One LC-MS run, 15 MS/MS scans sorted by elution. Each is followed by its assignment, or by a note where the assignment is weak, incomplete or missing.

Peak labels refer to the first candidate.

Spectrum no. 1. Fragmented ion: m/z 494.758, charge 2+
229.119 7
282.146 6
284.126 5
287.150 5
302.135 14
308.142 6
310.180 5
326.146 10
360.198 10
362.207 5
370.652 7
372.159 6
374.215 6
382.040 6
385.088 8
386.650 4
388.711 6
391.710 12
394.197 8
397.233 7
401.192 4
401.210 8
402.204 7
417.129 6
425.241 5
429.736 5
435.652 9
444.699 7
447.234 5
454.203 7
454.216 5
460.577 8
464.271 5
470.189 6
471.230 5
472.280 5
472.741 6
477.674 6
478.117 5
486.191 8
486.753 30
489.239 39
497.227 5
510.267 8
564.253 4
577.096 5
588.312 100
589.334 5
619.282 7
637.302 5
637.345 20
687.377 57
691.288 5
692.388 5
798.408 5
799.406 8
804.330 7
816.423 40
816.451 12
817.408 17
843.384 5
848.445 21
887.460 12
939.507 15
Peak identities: no assignments
Rank 1: not identified

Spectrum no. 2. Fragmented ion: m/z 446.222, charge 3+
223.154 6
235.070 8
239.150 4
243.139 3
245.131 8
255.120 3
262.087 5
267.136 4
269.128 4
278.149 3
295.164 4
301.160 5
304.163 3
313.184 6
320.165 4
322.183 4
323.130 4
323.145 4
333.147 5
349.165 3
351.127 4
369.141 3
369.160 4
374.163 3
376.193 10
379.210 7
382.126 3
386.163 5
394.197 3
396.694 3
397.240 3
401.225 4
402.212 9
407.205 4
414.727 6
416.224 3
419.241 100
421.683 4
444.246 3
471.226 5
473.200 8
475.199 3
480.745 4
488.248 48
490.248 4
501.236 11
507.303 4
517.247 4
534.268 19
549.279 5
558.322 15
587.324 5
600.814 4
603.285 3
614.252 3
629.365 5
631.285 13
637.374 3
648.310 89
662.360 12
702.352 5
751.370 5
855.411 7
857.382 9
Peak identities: no assignments
Rank 1: unidentified

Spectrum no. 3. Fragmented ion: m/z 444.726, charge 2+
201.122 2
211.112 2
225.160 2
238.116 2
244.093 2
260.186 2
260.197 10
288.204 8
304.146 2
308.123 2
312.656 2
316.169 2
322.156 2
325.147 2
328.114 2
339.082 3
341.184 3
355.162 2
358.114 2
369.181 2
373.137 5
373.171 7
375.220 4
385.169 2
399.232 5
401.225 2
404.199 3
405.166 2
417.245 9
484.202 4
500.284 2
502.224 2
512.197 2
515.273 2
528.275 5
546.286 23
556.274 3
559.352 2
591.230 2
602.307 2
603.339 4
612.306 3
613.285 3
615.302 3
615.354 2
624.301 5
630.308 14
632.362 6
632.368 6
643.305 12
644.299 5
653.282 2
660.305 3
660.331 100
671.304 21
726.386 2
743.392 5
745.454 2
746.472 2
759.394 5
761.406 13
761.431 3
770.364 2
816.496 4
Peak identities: 288.204: y2 +LR | 417.245: y3 +E | 546.286: y4 +E | 660.331: y5 +N | 759.394: y6 +V | 399.232: y3-18 | 528.275: y4-18 | 643.305: y5-17 | 322.156: y5-17^2 | 325.147: b3-18 | 201.122: a2 | 244.093: NE internal | 373.137: NEE internal
Rank 1: EVNEELR
Match confidence: strong
Alternatives: n/a
Theoretical neutral mass: 887.4349 Da
Explained intensity: 49%
Cleavages seen: 5 of 6
Further peaks fit a co-eluting peptide: KESGIDLK [z=2] - 260.197: y2 | 630.308: b6 | 632.362: y6 | 743.392: b7 | 761.406: y7

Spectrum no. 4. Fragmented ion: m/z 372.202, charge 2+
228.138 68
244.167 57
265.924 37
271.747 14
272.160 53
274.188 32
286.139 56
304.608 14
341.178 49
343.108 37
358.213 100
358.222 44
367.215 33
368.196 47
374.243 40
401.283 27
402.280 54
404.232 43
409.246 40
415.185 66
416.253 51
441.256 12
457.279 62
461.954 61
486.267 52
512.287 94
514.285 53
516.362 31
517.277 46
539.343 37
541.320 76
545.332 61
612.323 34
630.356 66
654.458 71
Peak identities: no assignments
Rank 1: no reliable match

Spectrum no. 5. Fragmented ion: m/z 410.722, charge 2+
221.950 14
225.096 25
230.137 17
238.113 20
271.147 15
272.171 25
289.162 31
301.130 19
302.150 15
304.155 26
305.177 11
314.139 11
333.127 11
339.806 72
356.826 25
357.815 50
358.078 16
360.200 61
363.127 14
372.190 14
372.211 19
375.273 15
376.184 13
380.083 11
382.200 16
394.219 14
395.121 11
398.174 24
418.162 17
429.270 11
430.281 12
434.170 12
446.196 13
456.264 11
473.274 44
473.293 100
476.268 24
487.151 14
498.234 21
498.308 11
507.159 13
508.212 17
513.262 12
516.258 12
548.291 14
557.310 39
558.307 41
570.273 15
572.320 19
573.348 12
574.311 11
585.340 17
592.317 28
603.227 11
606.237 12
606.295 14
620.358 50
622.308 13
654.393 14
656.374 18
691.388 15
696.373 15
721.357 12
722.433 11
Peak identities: 289.162: y2 +NR | 360.200: y3 +A | 620.358: y5 +FL | 691.388: y6 +A | 456.264: y4-17
Rank 1: EAFLANR
Match confidence: strong
Alternatives: n/a
Theoretical neutral mass: 819.4239 Da
Explained intensity: 13%
Cleavages seen: 4 of 6

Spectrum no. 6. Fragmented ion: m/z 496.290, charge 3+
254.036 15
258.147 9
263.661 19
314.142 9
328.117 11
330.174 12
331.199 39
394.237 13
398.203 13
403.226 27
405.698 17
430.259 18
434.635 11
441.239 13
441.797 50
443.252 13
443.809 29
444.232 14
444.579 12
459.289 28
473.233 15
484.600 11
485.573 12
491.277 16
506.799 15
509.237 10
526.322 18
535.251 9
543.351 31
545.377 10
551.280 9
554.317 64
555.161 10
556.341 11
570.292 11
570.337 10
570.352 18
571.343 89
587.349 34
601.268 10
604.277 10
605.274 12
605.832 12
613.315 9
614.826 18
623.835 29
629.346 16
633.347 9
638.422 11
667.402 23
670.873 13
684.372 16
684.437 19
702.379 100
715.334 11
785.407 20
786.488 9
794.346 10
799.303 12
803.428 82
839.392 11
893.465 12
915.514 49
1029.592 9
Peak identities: no assignments
Rank 1: none found

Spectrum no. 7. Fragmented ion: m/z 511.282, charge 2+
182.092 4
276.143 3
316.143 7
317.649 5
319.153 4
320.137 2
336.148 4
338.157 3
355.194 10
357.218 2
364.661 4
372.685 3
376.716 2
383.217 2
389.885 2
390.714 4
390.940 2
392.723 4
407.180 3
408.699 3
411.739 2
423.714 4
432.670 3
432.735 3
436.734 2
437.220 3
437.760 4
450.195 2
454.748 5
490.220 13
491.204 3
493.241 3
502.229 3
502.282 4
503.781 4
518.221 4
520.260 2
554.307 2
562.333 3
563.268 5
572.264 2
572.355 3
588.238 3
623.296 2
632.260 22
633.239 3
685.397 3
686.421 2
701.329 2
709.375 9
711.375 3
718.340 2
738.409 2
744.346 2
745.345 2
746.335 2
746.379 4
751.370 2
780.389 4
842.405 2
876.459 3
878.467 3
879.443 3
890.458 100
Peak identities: no assignments
Rank 1: none found

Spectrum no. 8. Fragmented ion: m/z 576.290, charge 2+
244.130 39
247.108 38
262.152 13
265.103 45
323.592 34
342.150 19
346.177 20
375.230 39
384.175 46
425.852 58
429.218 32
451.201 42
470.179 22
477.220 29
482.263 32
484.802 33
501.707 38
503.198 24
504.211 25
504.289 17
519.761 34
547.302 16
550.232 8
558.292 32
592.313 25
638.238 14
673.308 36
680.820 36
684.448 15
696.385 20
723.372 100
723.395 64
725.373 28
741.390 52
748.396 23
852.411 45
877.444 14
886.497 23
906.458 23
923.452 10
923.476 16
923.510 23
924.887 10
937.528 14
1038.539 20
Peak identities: 262.152: y2 +SR | 375.230: y3 +I | 723.372: y6 +YAN | 852.411: y7 +E | 923.452: y8 +A
Rank 1: DIAEYANISR
Match confidence: moderate
Alternatives: n/a

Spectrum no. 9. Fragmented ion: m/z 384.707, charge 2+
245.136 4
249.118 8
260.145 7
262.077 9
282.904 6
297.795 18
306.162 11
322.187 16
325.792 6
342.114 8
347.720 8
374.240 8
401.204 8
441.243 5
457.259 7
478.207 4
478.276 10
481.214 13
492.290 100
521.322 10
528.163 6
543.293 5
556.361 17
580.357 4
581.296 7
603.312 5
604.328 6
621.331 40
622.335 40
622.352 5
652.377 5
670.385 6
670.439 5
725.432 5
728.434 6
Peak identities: no assignments
Rank 1: no peptide assigned

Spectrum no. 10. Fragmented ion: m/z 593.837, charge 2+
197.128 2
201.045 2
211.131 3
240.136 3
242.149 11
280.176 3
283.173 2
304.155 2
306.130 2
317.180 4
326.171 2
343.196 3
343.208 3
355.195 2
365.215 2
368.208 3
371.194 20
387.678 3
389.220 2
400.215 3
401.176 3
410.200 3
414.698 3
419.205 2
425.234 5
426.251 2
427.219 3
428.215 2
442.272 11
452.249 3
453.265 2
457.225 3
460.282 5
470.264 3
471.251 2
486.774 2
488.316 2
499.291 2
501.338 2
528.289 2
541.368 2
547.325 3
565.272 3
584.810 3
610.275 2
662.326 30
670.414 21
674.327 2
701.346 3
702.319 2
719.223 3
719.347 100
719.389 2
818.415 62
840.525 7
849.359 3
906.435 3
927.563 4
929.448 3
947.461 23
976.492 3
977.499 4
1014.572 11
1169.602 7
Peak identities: 460.282: y4 | 670.414: y6 +PI | 840.525: y8 +GI | 927.563: y9 +S | 1014.572: y10 +S | 442.272: y4-18 | 499.291: y10-17^2
Rank 1: ATSSGIPIELAK
Match confidence: moderate
Alternatives: n/a
Further peaks fit a co-eluting peptide: AGLEVGPFNER [z=2] - 371.194: b4 | 470.264: b5 | 662.326: y5 | 947.461: y8

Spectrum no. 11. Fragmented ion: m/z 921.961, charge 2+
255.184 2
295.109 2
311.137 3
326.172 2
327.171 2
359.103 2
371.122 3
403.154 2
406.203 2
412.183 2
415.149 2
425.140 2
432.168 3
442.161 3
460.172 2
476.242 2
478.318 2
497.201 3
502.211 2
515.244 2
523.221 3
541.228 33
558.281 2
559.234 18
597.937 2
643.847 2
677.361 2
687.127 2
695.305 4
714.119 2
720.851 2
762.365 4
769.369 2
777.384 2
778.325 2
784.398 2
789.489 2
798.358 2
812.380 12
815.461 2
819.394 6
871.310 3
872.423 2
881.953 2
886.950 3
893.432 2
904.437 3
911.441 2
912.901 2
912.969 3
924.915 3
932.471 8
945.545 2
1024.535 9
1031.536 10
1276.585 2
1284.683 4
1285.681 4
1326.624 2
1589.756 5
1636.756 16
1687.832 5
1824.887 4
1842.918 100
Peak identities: no assignments
Rank 1: no peptide assigned

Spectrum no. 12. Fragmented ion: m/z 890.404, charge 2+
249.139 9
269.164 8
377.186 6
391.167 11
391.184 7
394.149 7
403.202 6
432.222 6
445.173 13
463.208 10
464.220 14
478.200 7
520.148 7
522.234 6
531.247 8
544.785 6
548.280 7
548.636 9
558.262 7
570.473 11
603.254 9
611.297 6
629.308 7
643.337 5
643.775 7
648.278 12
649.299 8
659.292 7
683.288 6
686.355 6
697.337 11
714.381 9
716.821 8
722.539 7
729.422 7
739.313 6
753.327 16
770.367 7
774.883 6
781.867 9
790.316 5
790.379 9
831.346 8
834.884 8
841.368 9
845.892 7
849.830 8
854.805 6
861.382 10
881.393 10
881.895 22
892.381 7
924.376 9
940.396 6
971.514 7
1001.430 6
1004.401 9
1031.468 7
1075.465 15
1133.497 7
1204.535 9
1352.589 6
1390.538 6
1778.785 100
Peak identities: no assignments
Rank 1: unknown

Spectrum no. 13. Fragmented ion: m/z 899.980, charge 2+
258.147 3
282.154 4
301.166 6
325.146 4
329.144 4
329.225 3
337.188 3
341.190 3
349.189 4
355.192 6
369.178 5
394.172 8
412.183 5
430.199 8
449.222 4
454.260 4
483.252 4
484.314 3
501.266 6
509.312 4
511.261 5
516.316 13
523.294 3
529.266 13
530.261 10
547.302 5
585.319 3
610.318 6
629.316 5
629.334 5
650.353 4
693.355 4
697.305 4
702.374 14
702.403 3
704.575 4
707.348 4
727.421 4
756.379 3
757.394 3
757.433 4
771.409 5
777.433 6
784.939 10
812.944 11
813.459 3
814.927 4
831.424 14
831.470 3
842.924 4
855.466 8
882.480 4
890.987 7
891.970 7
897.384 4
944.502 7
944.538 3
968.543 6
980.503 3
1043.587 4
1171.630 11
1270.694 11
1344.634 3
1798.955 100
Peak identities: no assignments
Rank 1: unidentified

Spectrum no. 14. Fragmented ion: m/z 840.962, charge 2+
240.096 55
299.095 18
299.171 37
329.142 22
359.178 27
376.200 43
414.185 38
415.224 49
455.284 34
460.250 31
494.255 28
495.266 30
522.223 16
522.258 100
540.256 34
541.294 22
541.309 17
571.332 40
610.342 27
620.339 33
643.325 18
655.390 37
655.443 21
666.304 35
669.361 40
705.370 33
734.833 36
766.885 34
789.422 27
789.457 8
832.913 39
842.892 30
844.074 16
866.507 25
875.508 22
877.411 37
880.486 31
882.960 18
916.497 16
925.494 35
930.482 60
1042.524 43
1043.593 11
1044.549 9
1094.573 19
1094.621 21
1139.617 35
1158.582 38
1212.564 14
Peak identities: no assignments
Rank 1: none found

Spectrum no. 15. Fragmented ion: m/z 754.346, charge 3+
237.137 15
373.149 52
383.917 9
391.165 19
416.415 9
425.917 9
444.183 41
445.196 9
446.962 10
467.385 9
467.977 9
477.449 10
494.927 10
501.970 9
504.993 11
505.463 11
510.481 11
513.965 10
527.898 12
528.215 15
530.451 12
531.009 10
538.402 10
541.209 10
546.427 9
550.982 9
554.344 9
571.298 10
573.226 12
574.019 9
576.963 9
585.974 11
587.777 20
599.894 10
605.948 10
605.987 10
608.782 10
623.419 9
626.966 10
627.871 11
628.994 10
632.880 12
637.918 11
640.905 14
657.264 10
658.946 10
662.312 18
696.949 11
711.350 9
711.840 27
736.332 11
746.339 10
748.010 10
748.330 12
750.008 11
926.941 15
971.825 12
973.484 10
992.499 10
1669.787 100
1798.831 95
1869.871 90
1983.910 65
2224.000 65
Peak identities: no assignments
Rank 1: none found

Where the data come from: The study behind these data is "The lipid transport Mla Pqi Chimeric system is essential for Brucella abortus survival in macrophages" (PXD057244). Organism of origin: Brucella abortus. The protease here was trypsin. MS instrument: timsTOF Pro.